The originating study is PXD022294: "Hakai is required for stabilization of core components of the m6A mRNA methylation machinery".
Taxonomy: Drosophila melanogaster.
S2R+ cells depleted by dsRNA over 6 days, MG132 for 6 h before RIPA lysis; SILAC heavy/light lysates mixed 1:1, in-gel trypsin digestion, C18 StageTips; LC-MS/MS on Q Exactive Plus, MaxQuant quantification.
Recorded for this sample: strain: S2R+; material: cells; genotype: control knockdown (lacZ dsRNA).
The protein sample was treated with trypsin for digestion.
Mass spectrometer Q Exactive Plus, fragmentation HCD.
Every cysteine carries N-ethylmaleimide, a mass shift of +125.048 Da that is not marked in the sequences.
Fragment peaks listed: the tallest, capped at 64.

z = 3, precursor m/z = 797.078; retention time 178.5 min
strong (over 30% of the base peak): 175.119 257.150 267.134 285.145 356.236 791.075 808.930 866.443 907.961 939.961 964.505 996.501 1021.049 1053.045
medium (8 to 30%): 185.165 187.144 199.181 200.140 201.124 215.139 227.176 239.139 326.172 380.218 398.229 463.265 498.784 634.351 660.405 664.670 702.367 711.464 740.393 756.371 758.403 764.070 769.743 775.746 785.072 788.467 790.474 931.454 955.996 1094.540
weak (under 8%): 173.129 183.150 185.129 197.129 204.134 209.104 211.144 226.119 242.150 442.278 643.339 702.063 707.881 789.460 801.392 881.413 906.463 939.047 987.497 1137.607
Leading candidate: [+42.0106]-ELLLM[+15.9949]DTTFRDAHQSLLATR, uncertain
Identified fragments: 996.501 y17^2+, 285.145 b2, 1053.045 y18^2+, 939.961 y16^2+, 257.150 a2, 907.961 y16-64^2+, 866.443 y15^2+, 964.505 y17-64^2+, 791.075 precursor-18^3+, 808.930 y14^2+, 175.119 y1, 1021.049 y18-64^2+, 267.134 b2-18, 660.405 y6, 398.229 b3, 775.746 precursor-64^3+, 788.467 y7, 380.218 b3-18, 498.784 y9^2+, 664.670 y17^3+, 702.367 y18^3+, 758.403 y13^2+, 463.265 y8^2+, 931.454 y16-17^2+, 227.176 internal-LL, 199.181 internal-LL-28, 201.124 internal-SL, 634.351 y11^2+, 442.278 y4-18, 801.392 b13^2+, 185.129 internal-LA, 707.881 y12^2+, 987.497 y17-18^2+, 173.129 internal-SL-28, 209.104 internal-AH